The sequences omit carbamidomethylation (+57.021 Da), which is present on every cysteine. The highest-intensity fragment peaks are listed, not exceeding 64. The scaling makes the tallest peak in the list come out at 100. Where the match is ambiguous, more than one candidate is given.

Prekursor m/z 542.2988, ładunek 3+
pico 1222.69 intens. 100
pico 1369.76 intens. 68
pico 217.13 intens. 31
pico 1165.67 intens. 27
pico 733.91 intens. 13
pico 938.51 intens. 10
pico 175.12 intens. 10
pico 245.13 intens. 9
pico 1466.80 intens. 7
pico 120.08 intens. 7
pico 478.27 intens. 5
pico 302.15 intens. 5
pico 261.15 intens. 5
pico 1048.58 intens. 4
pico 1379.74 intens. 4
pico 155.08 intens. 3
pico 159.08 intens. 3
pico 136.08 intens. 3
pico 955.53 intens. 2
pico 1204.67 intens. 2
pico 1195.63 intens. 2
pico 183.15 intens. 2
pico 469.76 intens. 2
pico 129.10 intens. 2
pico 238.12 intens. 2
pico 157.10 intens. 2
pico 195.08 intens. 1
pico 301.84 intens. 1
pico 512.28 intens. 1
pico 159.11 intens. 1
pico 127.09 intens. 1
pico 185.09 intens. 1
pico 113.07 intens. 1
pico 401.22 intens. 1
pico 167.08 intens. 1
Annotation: 175.12 y1, 401.22 y3, 955.53 y8, 478.27 y8++, 1165.67 y10, 1222.69 y11, 1369.76 y12, 1466.80 y13, 733.91 y13++, 159.08 b2, 938.51 y8-NH3, 469.76 y8-NH3++, 1204.67 y11-H2O, 238.12 b3-H2O, 127.09 int(GP-CO), 155.08 int(GP), 157.10 int(SP-CO), 167.08 int(SP-H2O), 185.09 int(SP), 217.13 int(PF-CO), 245.13 int(PF), 302.15 int(PFG), 512.28 int(PFGPL), 120.08 imm F
Best hit: ASPFGPLPSTRLPER (99%)
Mods: none; Error: +0.8 ppm; Share of listed intensity explained: 92%; Backbone bonds with an ion: 7 of 14; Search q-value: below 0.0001; Measured neutral mass: 1623.875 Da; Stretches of unproven order: A1-S2, P6-L7, P8-L12, P13-E14

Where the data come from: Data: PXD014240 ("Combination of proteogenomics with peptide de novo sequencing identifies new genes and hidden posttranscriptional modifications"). The sample comes from Sordaria macrospora. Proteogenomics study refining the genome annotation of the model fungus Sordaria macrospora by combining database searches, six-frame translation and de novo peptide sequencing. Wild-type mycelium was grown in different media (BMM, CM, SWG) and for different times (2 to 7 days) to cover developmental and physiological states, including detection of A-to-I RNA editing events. Sample conditions: strain: R19027 (wild type); genotype: wild type; genome: PRJNA391581; material: mycelium; time: 7 days; medium: BMM liquid medium; method: trypsin digestion, pH 8. Digestion was done with trypsin.